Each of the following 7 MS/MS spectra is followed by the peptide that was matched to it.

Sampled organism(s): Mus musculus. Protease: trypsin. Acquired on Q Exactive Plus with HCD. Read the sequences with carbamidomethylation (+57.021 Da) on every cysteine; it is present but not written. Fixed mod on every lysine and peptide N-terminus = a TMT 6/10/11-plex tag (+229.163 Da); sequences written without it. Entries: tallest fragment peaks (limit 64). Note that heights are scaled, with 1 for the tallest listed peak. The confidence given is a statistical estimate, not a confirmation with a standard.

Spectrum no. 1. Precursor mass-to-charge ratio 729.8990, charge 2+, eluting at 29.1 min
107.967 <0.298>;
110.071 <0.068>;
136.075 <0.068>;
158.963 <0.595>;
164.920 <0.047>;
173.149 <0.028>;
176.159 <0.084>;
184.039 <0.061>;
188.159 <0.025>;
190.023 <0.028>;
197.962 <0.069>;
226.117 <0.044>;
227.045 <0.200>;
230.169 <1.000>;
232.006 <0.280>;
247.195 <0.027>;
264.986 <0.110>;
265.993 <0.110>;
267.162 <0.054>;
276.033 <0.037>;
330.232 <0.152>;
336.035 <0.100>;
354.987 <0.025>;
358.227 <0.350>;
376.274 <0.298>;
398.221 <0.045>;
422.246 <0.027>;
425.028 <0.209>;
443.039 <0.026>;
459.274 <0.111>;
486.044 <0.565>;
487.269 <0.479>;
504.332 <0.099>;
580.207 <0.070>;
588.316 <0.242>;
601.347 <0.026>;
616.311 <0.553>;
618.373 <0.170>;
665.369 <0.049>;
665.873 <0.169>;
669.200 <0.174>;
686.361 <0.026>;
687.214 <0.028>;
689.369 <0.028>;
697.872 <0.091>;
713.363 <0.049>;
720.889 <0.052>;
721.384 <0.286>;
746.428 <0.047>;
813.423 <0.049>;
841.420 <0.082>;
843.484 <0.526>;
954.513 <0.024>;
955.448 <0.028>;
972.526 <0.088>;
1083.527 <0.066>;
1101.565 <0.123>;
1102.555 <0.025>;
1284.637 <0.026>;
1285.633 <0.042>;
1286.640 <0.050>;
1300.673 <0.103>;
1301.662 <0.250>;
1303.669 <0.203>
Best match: QEEPQNQK
Reliability: 99%
PTMs: only the fixed ones
Matched intensity: 52%
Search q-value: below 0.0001
Measured neutral mass: 1457.783 Da
Ions assigned:
107.967 <0.298> [?];
110.071 <0.068> [?];
136.075 <0.068> [?];
158.963 <0.595> [?];
164.920 <0.047> [?];
173.149 <0.028> [?];
176.159 <0.084> [?];
184.039 <0.061> [?];
188.159 <0.025> [?];
190.023 <0.028> [?];
197.962 <0.069> [?];
226.117 <0.044> [int(PQ)];
227.045 <0.200> [?];
230.169 <1.000> [intact tag];
232.006 <0.280> [?];
247.195 <0.027> [?];
264.986 <0.110> [?];
265.993 <0.110> [?];
267.162 <0.054> [?];
276.033 <0.037> [?];
330.232 <0.152> [a1];
336.035 <0.100> [?];
354.987 <0.025> [?];
358.227 <0.350> [b1];
376.274 <0.298> [y1];
398.221 <0.045> [?];
422.246 <0.027> [y5++];
425.028 <0.209> [?];
443.039 <0.026> [?];
459.274 <0.111> [a2];
486.044 <0.565> [?];
487.269 <0.479> [b2];
504.332 <0.099> [y2];
580.207 <0.070> [?];
588.316 <0.242> [a3];
601.347 <0.026> [y3-NH3];
616.311 <0.553> [b3];
618.373 <0.170> [y3];
665.369 <0.049> [?];
665.873 <0.169> [?];
669.200 <0.174> [?];
686.361 <0.026> [?];
687.214 <0.028> [?];
689.369 <0.028> [?];
697.872 <0.091> [?];
713.363 <0.049> [b4];
720.889 <0.052> [parent-H2O++];
721.384 <0.286> [parent-NH3++];
746.428 <0.047> [y4];
813.423 <0.049> [a5];
841.420 <0.082> [b5];
843.484 <0.526> [y5];
954.513 <0.024> [y6-H2O];
955.448 <0.028> [?];
972.526 <0.088> [y6];
1083.527 <0.066> [b7];
1101.565 <0.123> [y7];
1102.555 <0.025> [?];
1284.637 <0.026> [?];
1285.633 <0.042> [?];
1286.640 <0.050> [?];
1300.673 <0.103> [?];
1301.662 <0.250> [?];
1303.669 <0.203> [?]

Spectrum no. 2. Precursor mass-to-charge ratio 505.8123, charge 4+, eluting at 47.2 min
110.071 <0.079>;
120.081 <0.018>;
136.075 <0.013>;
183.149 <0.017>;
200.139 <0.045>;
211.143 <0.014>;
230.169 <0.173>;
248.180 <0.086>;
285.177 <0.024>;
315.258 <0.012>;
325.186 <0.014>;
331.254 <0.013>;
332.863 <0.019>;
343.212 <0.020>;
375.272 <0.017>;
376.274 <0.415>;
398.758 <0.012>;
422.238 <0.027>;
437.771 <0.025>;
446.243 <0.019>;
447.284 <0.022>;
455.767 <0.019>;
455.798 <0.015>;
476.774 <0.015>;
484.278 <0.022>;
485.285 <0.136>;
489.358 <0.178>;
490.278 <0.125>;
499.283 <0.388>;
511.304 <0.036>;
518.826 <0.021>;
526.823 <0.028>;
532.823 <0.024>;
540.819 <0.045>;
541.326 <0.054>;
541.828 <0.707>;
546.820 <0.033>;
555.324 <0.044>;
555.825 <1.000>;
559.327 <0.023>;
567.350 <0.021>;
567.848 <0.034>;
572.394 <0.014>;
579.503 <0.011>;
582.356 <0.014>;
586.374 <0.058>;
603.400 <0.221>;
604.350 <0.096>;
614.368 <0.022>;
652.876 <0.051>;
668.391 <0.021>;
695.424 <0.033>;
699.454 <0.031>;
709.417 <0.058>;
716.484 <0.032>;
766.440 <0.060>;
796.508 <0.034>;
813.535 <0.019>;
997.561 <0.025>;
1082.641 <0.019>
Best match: IEGRPGASLPPLNLK
Reliability: 99%
PTMs: only the fixed ones
Matched intensity: 66%
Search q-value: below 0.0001
Measured neutral mass: 2019.220 Da
Ions assigned:
110.071 <0.079> [?];
120.081 <0.018> [?];
136.075 <0.013> [?];
183.149 <0.017> [int(LP-CO)];
200.139 <0.045> [?];
211.143 <0.014> [int(LP)];
230.169 <0.173> [intact tag];
248.180 <0.086> [?];
285.177 <0.024> [?];
315.258 <0.012> [a1];
325.186 <0.014> [int(PLN)];
331.254 <0.013> [?];
332.863 <0.019> [?];
343.212 <0.020> [b4++];
375.272 <0.017> [?];
376.274 <0.415> [y1];
398.758 <0.012> [y5-NH3++];
422.238 <0.027> [int(PPLN)];
437.771 <0.025> [?];
446.243 <0.019> [?];
447.284 <0.022> [y6-NH3++];
455.767 <0.019> [b7++];
455.798 <0.015> [y6++];
476.774 <0.015> [?];
484.278 <0.022> [?];
485.285 <0.136> [?];
489.358 <0.178> [y2];
490.278 <0.125> [b8-H2O++];
499.283 <0.388> [b8++];
511.304 <0.036> [b3-H2O];
518.826 <0.021> [?];
526.823 <0.028> [?];
532.823 <0.024> [?];
540.819 <0.045> [?];
541.326 <0.054> [?];
541.828 <0.707> [?];
546.820 <0.033> [b9-H2O++];
555.324 <0.044> [?];
555.825 <1.000> [b9++];
559.327 <0.023> [?];
567.350 <0.021> [?];
567.848 <0.034> [?];
572.394 <0.014> [?];
579.503 <0.011> [?];
582.356 <0.014> [?];
586.374 <0.058> [y3-NH3];
603.400 <0.221> [y3];
604.350 <0.096> [b10++];
614.368 <0.022> [?];
652.876 <0.051> [b11++];
668.391 <0.021> [b4-NH3];
695.424 <0.033> [?];
699.454 <0.031> [y4-NH3];
709.417 <0.058> [b12++];
716.484 <0.032> [y4];
766.440 <0.060> [b13++];
796.508 <0.034> [y5-NH3];
813.535 <0.019> [y5];
997.561 <0.025> [b8];
1082.641 <0.019> [?]

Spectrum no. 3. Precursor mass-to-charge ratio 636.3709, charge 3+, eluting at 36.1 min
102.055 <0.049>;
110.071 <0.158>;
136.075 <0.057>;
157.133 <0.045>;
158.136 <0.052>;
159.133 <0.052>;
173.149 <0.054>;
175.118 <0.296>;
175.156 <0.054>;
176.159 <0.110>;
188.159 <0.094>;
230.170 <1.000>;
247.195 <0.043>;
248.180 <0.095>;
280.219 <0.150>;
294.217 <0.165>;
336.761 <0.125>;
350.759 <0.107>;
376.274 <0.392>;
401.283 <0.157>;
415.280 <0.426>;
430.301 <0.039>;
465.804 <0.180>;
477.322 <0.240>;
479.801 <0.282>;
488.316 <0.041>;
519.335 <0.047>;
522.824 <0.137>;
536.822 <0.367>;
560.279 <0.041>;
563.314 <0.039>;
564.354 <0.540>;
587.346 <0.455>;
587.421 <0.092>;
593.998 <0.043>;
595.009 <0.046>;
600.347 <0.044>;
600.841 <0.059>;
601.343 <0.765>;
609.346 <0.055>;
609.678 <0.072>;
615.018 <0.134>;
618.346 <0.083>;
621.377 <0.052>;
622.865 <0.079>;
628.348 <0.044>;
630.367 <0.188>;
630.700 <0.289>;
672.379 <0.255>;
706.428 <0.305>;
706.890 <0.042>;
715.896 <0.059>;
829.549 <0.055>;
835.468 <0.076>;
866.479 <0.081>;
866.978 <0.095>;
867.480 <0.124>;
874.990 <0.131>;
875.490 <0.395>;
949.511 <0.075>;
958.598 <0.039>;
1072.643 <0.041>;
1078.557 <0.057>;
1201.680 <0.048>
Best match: KLEENEAASTK
Reliability: 99%
PTMs: only the fixed ones
Matched intensity: 60%
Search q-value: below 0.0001
Measured neutral mass: 1906.091 Da
Ions assigned:
102.055 <0.049> [immonium E];
110.071 <0.158> [?];
136.075 <0.057> [?];
157.133 <0.045> [?];
158.136 <0.052> [?];
159.133 <0.052> [?];
173.149 <0.054> [?];
175.118 <0.296> [?];
175.156 <0.054> [?];
176.159 <0.110> [?];
188.159 <0.094> [?];
230.170 <1.000> [intact tag];
247.195 <0.043> [?];
248.180 <0.095> [?];
280.219 <0.150> [?];
294.217 <0.165> [b1++];
336.761 <0.125> [?];
350.759 <0.107> [b2++];
376.274 <0.392> [y1];
401.283 <0.157> [?];
415.280 <0.426> [b3++];
430.301 <0.039> [?];
465.804 <0.180> [?];
477.322 <0.240> [y2];
479.801 <0.282> [b4++];
488.316 <0.041> [?];
519.335 <0.047> [?];
522.824 <0.137> [?];
536.822 <0.367> [b5++];
560.279 <0.041> [?];
563.314 <0.039> [?];
564.354 <0.540> [y3];
587.346 <0.455> [?];
587.421 <0.092> [b1];
593.998 <0.043> [?];
595.009 <0.046> [?];
600.347 <0.044> [?];
600.841 <0.059> [?];
601.343 <0.765> [b6++];
609.346 <0.055> [?];
609.678 <0.072> [?];
615.018 <0.134> [?];
618.346 <0.083> [?];
621.377 <0.052> [?];
622.865 <0.079> [?];
628.348 <0.044> [b7-NH3++];
630.367 <0.188> [parent-H2O+++];
630.700 <0.289> [parent-NH3+++];
672.379 <0.255> [b8++];
706.428 <0.305> [y5];
706.890 <0.042> [b9-H2O++];
715.896 <0.059> [b9++];
829.549 <0.055> [b3];
835.468 <0.076> [y6];
866.479 <0.081> [?];
866.978 <0.095> [?];
867.480 <0.124> [?];
874.990 <0.131> [?];
875.490 <0.395> [?];
949.511 <0.075> [y7];
958.598 <0.039> [b4];
1072.643 <0.041> [b5];
1078.557 <0.057> [y8];
1201.680 <0.048> [b6]

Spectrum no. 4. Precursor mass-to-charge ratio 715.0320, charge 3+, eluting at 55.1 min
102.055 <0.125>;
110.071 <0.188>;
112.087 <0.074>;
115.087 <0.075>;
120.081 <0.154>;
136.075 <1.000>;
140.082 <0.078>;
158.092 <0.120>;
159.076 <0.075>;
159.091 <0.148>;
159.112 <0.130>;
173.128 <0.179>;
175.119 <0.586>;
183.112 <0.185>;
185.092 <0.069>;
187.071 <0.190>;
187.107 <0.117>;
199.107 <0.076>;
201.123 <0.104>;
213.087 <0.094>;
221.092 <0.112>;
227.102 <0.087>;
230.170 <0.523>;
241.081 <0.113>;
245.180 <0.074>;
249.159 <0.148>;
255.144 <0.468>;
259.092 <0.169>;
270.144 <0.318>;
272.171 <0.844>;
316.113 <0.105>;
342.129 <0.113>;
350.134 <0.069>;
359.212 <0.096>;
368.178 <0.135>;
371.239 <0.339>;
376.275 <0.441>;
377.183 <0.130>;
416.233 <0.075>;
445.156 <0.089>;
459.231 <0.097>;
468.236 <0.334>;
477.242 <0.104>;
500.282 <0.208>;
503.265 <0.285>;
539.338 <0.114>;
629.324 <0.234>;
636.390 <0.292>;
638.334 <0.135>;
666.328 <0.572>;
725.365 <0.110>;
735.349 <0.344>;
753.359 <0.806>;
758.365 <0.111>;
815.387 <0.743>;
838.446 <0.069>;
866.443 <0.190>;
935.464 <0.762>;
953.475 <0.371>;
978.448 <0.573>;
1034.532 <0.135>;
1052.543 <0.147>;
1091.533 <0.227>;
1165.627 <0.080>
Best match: EGSYSISVLYGEEEVPR
Reliability: 90%
PTMs: only the fixed ones
Matched intensity: 79%
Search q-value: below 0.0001
Measured neutral mass: 2142.074 Da
Ions assigned:
102.055 <0.125> [immonium E];
110.071 <0.188> [?];
112.087 <0.074> [immonium R-NH3];
115.087 <0.075> [?];
120.081 <0.154> [?];
136.075 <1.000> [immonium Y];
140.082 <0.078> [?];
158.092 <0.120> [y1-NH3];
159.076 <0.075> [int(GE-CO)];
159.091 <0.148> [?];
159.112 <0.130> [int(SV-CO)];
173.128 <0.179> [int(SI-CO)];
175.119 <0.586> [y1];
183.112 <0.185> [int(SI-H2O)];
185.092 <0.069> [?];
187.071 <0.190> [int(GE)];
187.107 <0.117> [int(SV)];
199.107 <0.076> [?];
201.123 <0.104> [int(SI)];
213.087 <0.094> [?];
221.092 <0.112> [int(YG)];
227.102 <0.087> [?];
230.170 <0.523> [intact tag];
241.081 <0.113> [int(EE-H2O)];
245.180 <0.074> [?];
249.159 <0.148> [?];
255.144 <0.468> [y2-NH3];
259.092 <0.169> [int(EE)];
270.144 <0.318> [?];
272.171 <0.844> [y2];
316.113 <0.105> [int(GEE)];
342.129 <0.113> [?];
350.134 <0.069> [int(YGE)];
359.212 <0.096> [b1];
368.178 <0.135> [?];
371.239 <0.339> [y3];
376.275 <0.441> [?];
377.183 <0.130> [?];
416.233 <0.075> [b2];
445.156 <0.089> [int(GEEE)];
459.231 <0.097> [?];
468.236 <0.334> [?];
477.242 <0.104> [?];
500.282 <0.208> [y4];
503.265 <0.285> [b3];
539.338 <0.114> [?];
629.324 <0.234> [y5];
636.390 <0.292> [?];
638.334 <0.135> [a4];
666.328 <0.572> [b4];
725.365 <0.110> [a5];
735.349 <0.344> [b5-H2O];
753.359 <0.806> [b5];
758.365 <0.111> [y6];
815.387 <0.743> [y7];
838.446 <0.069> [a6];
866.443 <0.190> [b6];
935.464 <0.762> [b7-H2O];
953.475 <0.371> [b7];
978.448 <0.573> [y8];
1034.532 <0.135> [b8-H2O];
1052.543 <0.147> [b8];
1091.533 <0.227> [y9];
1165.627 <0.080> [b9]

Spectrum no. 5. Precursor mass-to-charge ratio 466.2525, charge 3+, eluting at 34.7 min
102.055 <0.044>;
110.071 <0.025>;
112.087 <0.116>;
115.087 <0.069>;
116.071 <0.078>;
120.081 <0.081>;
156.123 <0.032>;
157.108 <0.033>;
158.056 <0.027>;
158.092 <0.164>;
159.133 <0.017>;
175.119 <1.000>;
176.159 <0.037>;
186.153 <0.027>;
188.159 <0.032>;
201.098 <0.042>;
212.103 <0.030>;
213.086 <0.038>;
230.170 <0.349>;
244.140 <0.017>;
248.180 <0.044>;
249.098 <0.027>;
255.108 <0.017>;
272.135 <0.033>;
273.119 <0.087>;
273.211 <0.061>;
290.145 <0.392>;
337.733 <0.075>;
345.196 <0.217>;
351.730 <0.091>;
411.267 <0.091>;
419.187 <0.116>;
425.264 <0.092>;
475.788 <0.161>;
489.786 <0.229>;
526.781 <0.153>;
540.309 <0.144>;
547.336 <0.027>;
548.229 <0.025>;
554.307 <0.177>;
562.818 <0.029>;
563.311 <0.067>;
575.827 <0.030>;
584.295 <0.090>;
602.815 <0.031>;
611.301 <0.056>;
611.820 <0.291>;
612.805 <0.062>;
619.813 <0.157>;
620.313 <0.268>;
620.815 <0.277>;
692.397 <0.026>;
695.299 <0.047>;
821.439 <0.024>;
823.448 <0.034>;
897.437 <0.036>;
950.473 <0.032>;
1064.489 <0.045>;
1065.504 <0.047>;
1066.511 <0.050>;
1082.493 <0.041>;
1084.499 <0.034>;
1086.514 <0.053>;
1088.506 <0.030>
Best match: DKFEEDR
Reliability: 99%
PTMs: only the fixed ones
Matched intensity: 59%
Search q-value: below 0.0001
Measured neutral mass: 1395.736 Da
Ions assigned:
102.055 <0.044> [immonium E];
110.071 <0.025> [?];
112.087 <0.116> [immonium R-NH3];
115.087 <0.069> [?];
116.071 <0.078> [?];
120.081 <0.081> [immonium F];
156.123 <0.032> [?];
157.108 <0.033> [y1-H2O];
158.056 <0.027> [?];
158.092 <0.164> [y1-NH3];
159.133 <0.017> [?];
175.119 <1.000> [y1];
176.159 <0.037> [?];
186.153 <0.027> [?];
188.159 <0.032> [?];
201.098 <0.042> [?];
212.103 <0.030> [?];
213.086 <0.038> [?];
230.170 <0.349> [intact tag];
244.140 <0.017> [?];
248.180 <0.044> [?];
249.098 <0.027> [?];
255.108 <0.017> [?];
272.135 <0.033> [y2-H2O];
273.119 <0.087> [y2-NH3];
273.211 <0.061> [?];
290.145 <0.392> [y2];
337.733 <0.075> [?];
345.196 <0.217> [b1];
351.730 <0.091> [b2++];
411.267 <0.091> [?];
419.187 <0.116> [y3];
425.264 <0.092> [b3++];
475.788 <0.161> [?];
489.786 <0.229> [b4++];
526.781 <0.153> [y6++];
540.309 <0.144> [?];
547.336 <0.027> [?];
548.229 <0.025> [y4];
554.307 <0.177> [b5++];
562.818 <0.029> [?];
563.311 <0.067> [?];
575.827 <0.030> [?];
584.295 <0.090> [?];
602.815 <0.031> [b6-H2O++];
611.301 <0.056> [?];
611.820 <0.291> [b6++];
612.805 <0.062> [?];
619.813 <0.157> [?];
620.313 <0.268> [?];
620.815 <0.277> [?];
692.397 <0.026> [?];
695.299 <0.047> [y5];
821.439 <0.024> [?];
823.448 <0.034> [?];
897.437 <0.036> [?];
950.473 <0.032> [?];
1064.489 <0.045> [?];
1065.504 <0.047> [?];
1066.511 <0.050> [?];
1082.493 <0.041> [?];
1084.499 <0.034> [?];
1086.514 <0.053> [?];
1088.506 <0.030> [?]

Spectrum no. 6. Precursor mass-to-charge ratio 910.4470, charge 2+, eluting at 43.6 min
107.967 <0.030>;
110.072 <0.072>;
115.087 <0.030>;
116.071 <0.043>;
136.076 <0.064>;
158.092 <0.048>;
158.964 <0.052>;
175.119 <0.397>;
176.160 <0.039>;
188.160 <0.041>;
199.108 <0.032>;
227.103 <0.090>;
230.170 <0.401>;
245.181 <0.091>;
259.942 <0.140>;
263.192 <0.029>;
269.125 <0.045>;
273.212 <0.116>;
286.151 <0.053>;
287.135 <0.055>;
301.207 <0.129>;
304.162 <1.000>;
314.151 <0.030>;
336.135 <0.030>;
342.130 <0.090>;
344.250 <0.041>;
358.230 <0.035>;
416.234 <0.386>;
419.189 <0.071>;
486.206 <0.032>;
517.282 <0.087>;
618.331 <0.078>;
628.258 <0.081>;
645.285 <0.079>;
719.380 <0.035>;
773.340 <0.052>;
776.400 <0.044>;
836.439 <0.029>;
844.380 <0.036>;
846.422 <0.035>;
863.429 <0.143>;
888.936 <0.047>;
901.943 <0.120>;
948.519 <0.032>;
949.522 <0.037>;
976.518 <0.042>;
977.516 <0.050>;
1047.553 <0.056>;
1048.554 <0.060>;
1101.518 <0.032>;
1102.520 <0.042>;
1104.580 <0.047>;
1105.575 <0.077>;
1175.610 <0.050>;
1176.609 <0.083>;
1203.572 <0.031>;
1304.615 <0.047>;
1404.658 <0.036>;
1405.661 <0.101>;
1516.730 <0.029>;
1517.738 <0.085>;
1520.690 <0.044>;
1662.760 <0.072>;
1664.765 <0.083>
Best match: ADTTTGSIAGAPEDER
Reliability: 99%
PTMs: only the fixed ones
Matched intensity: 70%
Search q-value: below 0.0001
Measured neutral mass: 1818.879 Da
Ions assigned:
107.967 <0.030> [?];
110.072 <0.072> [?];
115.087 <0.030> [?];
116.071 <0.043> [?];
136.076 <0.064> [?];
158.092 <0.048> [y1-NH3];
158.964 <0.052> [?];
175.119 <0.397> [y1];
176.160 <0.039> [?];
188.160 <0.041> [?];
199.108 <0.032> [int(PE-CO)];
227.103 <0.090> [int(PE)];
230.170 <0.401> [intact tag];
245.181 <0.091> [?];
259.942 <0.140> [?];
263.192 <0.029> [?];
269.125 <0.045> [?];
273.212 <0.116> [a1];
286.151 <0.053> [y2-H2O];
287.135 <0.055> [y2-NH3];
301.207 <0.129> [b1];
304.162 <1.000> [y2];
314.151 <0.030> [?];
336.135 <0.030> [?];
342.130 <0.090> [int(PED)];
344.250 <0.041> [?];
358.230 <0.035> [?];
416.234 <0.386> [b2];
419.189 <0.071> [y3];
486.206 <0.032> [?];
517.282 <0.087> [b3];
618.331 <0.078> [b4];
628.258 <0.081> [y5-NH3];
645.285 <0.079> [y5];
719.380 <0.035> [b5];
773.340 <0.052> [y7];
776.400 <0.044> [b6];
836.439 <0.029> [?];
844.380 <0.036> [y8];
846.422 <0.035> [?];
863.429 <0.143> [b7];
888.936 <0.047> [?];
901.943 <0.120> [?];
948.519 <0.032> [a8];
949.522 <0.037> [a8 isotope];
976.518 <0.042> [b8];
977.516 <0.050> [b8 isotope];
1047.553 <0.056> [b9];
1048.554 <0.060> [b9 isotope];
1101.518 <0.032> [y11];
1102.520 <0.042> [y11 isotope];
1104.580 <0.047> [b10];
1105.575 <0.077> [?];
1175.610 <0.050> [b11];
1176.609 <0.083> [?];
1203.572 <0.031> [?];
1304.615 <0.047> [?];
1404.658 <0.036> [y14];
1405.661 <0.101> [?];
1516.730 <0.029> [b14];
1517.738 <0.085> [?];
1520.690 <0.044> [?];
1662.760 <0.072> [?];
1664.765 <0.083> [?]

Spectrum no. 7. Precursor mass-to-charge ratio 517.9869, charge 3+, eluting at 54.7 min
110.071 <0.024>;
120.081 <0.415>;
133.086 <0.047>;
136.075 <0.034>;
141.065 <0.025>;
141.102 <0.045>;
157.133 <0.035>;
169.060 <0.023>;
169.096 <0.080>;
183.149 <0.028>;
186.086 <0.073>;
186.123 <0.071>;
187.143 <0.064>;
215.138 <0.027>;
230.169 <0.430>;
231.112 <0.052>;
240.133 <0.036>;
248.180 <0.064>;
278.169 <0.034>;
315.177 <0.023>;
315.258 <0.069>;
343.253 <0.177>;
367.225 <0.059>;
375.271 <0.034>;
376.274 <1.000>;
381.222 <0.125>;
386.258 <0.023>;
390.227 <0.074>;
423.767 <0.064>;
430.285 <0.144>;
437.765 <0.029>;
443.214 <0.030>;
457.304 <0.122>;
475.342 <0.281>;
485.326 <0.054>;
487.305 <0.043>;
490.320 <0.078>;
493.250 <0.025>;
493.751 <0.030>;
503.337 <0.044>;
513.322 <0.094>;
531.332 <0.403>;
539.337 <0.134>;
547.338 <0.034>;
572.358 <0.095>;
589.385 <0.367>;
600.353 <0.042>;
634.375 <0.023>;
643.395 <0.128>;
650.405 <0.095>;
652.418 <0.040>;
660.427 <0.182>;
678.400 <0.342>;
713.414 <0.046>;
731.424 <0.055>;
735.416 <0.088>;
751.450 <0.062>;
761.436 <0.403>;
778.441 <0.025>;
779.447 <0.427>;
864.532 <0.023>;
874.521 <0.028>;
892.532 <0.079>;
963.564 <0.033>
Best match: LSTFTLANVK
Reliability: 99%
PTMs: only the fixed ones
Matched intensity: 74%
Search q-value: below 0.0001
Measured neutral mass: 1550.939 Da
Ions assigned:
110.071 <0.024> [?];
120.081 <0.415> [immonium F];
133.086 <0.047> [?];
136.075 <0.034> [?];
141.065 <0.025> [?];
141.102 <0.045> [?];
157.133 <0.035> [?];
169.060 <0.023> [?];
169.096 <0.080> [?];
183.149 <0.028> [?];
186.086 <0.073> [int(AN)];
186.123 <0.071> [?];
187.143 <0.064> [int(TL-CO)];
215.138 <0.027> [int(TL)];
230.169 <0.430> [intact tag];
231.112 <0.052> [?];
240.133 <0.036> [?];
248.180 <0.064> [?];
278.169 <0.034> [?];
315.177 <0.023> [?];
315.258 <0.069> [a1];
343.253 <0.177> [b1];
367.225 <0.059> [?];
375.271 <0.034> [?];
376.274 <1.000> [y1];
381.222 <0.125> [?];
386.258 <0.023> [?];
390.227 <0.074> [?];
423.767 <0.064> [?];
430.285 <0.144> [b2];
437.765 <0.029> [?];
443.214 <0.030> [?];
457.304 <0.122> [?];
475.342 <0.281> [y2];
485.326 <0.054> [?];
487.305 <0.043> [?];
490.320 <0.078> [?];
493.250 <0.025> [?];
493.751 <0.030> [?];
503.337 <0.044> [a3];
513.322 <0.094> [b3-H2O];
531.332 <0.403> [b3];
539.337 <0.134> [?];
547.338 <0.034> [?];
572.358 <0.095> [y3-NH3];
589.385 <0.367> [y3];
600.353 <0.042> [?];
634.375 <0.023> [?];
643.395 <0.128> [y4-NH3];
650.405 <0.095> [a4];
652.418 <0.040> [?];
660.427 <0.182> [y4];
678.400 <0.342> [b4];
713.414 <0.046> [?];
731.424 <0.055> [?];
735.416 <0.088> [?];
751.450 <0.062> [a5];
761.436 <0.403> [b5-H2O];
778.441 <0.025> [?];
779.447 <0.427> [b5];
864.532 <0.023> [a6];
874.521 <0.028> [b6-H2O];
892.532 <0.079> [b6];
963.564 <0.033> [b7]